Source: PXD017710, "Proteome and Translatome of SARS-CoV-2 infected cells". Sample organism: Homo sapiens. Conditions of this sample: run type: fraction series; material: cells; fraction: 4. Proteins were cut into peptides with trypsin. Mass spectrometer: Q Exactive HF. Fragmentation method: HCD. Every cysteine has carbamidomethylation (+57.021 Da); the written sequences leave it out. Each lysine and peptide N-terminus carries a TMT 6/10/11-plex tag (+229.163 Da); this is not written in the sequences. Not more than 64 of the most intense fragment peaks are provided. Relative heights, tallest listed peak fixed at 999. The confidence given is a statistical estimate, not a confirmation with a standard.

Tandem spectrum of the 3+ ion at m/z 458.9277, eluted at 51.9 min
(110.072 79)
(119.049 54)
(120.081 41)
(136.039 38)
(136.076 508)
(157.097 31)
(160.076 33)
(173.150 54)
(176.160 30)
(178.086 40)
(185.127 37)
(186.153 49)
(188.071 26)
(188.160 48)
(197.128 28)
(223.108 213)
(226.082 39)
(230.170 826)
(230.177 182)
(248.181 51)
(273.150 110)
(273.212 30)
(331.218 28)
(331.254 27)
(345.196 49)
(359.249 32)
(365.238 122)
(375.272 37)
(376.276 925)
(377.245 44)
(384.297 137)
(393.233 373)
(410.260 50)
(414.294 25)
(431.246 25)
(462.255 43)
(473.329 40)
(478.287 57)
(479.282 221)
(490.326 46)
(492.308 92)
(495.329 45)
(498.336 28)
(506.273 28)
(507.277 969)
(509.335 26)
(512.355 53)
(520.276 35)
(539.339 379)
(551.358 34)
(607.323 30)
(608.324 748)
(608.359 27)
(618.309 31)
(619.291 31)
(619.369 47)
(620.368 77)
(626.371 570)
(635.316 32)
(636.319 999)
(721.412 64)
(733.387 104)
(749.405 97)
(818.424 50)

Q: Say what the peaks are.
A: 376.276 [y1 +K], 539.339 [y2 +Y], 626.371 [y3 +S], 393.233 [b1 +Y], 507.277 [b2 +N], 636.319 [b3 +E], 749.405 [b4 +L], 359.249 [y1-NH3], 608.359 [y3-H2O], 618.309 [b3-H2O], 619.291 [b3-NH3], 818.424 [b5-H2O], 365.238 [a1], 479.282 [a2], 608.324 [a3], 721.412 [a4], 136.076 [imm Y], 230.170 [tag ion]

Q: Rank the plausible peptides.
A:
1. YNELSYK [0.99]

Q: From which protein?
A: COP9 signalosome complex subunit 4 (COPS4, Q9BT78), residues 208 to 214.

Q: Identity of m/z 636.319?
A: m/z 636.319 = b3; the first 3 residues (YNE), charge 1+.